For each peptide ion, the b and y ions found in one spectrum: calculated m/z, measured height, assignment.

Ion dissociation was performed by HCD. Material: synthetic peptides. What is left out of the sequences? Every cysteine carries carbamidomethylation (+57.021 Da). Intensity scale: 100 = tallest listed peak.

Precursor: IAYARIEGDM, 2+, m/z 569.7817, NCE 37
<peaks>
"1025.472","73.0" y9
"989.505","13.5" b9
"954.435","100.0" y8
"817.457","10.9" b7
"791.372","24.0" y7
"720.334","10.4" y6
"575.330","8.5" b5
"564.233","3.2" y5
"265.085","6.6" y2
"185.128","21.1" b2
"150.058","27.9" y1
</peaks>

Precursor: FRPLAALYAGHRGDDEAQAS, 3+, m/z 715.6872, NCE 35
<peaks>
"1376.583","1.4" y13
"1213.519","1.6" y12
"1197.653","1.4" b11
"1142.482","2.5" y11
"1060.594","8.4" b10
"1003.572","4.8" b9
"984.987","17.0" b18^2
"948.402","1.1" y9
"932.535","11.0" b8
"921.442","50.9" y18^2
"920.958","49.8" b17^2
"885.440","82.7" b16^2
"820.918","100.0" b15^2
"769.472","50.9" b7
"763.405","25.2" b14^2
"705.891","1.2" b13^2
"677.381","7.9" b12^2
"656.388","51.5" b6
"599.330","0.9" b11^2
"585.351","12.6" b5
"514.314","2.8" b4
"466.771","3.5" b8^2
"385.240","3.5" b7^2
"328.698","5.8" b6^2
"305.146","2.3" y3
"304.177","26.4" b2
"293.179","1.3" b5^2
"177.087","21.3" y2
"106.050","4.9" y1
</peaks>

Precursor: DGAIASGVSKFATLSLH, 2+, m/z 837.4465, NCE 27
<peaks>
"1518.816","3.2" b16
"1501.837","2.0" y15
"1405.732","3.1" b15
"1318.700","14.4" b14
"1317.716","24.7" y13
"1246.679","24.1" y12
"1205.616","4.2" b13
"1159.647","18.8" y11
"1104.568","6.8" b12
"1102.625","8.2" y10
"1033.531","7.1" b11
"1003.557","26.9" y9
"916.525","6.8" y8
"886.463","3.0" b10
"788.430","13.0" y7
"779.933","23.5" y16^2
"758.368","4.0" b9
"751.422","6.5" y15^2
"715.904","21.7" y14^2
"703.370","3.1" b15^2
"671.336","12.4" b8
"659.854","13.2" b14^2
"659.362","37.9" y13^2
"641.362","9.1" y6
"623.843","15.5" y12^2
"603.312","1.8" b13^2
"580.327","5.0" y11^2
"572.267","6.5" b7
"570.325","9.9" y5
"515.246","7.1" b6
"469.277","8.3" y4
"428.214","17.0" b5
"357.177","26.9" b4
"356.193","26.0" y3
"269.161","22.1" y2
"244.093","52.1" b3
"173.056","5.7" b2
"156.077","100.0" y1
</peaks>

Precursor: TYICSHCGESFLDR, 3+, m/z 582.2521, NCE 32
<peaks>
"1207.516","26.2" y10
"1120.484","15.8" y9
"983.425","73.7" y8
"823.394","49.3" y7
"822.351","14.5" y13^2
"740.819","100.0" y12^2
"684.277","94.2" y11^2
"637.330","23.3" y5
"604.262","35.1" y10^2
"560.746","55.5" y9^2
"550.298","12.0" y4
"403.230","8.2" y3
"290.146","4.9" y2
"265.118","41.2" b2
"175.119","30.1" y1
</peaks>

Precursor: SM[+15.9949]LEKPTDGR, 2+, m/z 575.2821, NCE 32
<peaks>
"918.424","19.3" b8
"915.489","39.5" y8
"803.397","10.2" b7
"802.405","34.7" y7
"673.363","44.0" y6
"605.296","1.8" b5
"545.268","100.0" y5
"531.766","6.6" y9^2
"477.201","14.5" b4
"458.248","21.7" y8^2
"448.215","2.5" y4
"401.706","2.5" y7^2
"348.159","22.8" b3
"337.185","7.5" y6^2
"235.075","51.8" b2
"232.140","81.0" y2
"175.119","2.7" y1
</peaks>

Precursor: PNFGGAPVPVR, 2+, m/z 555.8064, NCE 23
<peaks>
"1013.553","22.9" y10
"936.494","2.8" b10
"899.510","100.0" y9
"752.441","72.9" y8
"740.373","11.3" b8
"695.420","33.7" y7
"638.398","10.9" y6
"567.361","98.8" y5
"544.251","38.4" b6
"507.280","3.5" y10^2
"473.214","2.3" b5
"450.259","2.6" y9^2
"416.193","11.7" b4
"371.240","31.6" y3
"359.171","35.9" b3
"212.103","89.5" b2
"175.119","8.4" y1
</peaks>